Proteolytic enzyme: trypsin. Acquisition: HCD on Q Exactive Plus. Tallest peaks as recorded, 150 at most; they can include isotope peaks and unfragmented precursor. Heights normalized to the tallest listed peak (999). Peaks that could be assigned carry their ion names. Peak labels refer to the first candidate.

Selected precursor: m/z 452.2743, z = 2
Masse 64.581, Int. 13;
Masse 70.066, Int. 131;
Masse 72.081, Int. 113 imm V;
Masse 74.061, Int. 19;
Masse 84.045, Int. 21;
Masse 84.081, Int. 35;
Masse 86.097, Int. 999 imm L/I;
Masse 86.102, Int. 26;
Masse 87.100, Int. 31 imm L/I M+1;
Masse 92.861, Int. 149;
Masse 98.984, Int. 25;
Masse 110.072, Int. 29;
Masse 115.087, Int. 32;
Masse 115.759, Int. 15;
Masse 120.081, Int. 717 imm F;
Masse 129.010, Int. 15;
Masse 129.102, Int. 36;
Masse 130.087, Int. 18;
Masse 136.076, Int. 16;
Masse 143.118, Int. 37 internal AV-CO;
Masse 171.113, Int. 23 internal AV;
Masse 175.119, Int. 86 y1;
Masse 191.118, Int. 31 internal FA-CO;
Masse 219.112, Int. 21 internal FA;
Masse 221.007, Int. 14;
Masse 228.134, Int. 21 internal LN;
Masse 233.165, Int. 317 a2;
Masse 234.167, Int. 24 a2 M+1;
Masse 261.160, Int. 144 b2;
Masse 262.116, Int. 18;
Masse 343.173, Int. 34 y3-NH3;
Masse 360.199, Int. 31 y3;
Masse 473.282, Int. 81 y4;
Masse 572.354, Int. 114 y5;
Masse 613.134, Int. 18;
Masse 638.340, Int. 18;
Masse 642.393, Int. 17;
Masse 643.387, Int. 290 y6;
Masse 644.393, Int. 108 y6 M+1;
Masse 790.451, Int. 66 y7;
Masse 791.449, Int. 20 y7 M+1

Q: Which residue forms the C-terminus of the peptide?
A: Arginine, written R.

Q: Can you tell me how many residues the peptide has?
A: Peptide length = 8 residues.

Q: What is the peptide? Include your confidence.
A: LFAVLNAR
Estimated probability: 0.99
Not ruled out: none

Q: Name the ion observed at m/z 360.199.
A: m/z 360.199 corresponds to y3, i.e. the last 3 residues (NAR), charge 1+.

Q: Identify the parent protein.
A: Protein translocase subunit SecA (secA, A0A3G8M881, Methylocystis rosea), residues 487 to 494.

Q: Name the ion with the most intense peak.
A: For m/z 86.097, the assignment is imm L/I: the immonium ion of leucine or isoleucine.

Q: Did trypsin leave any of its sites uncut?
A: None present.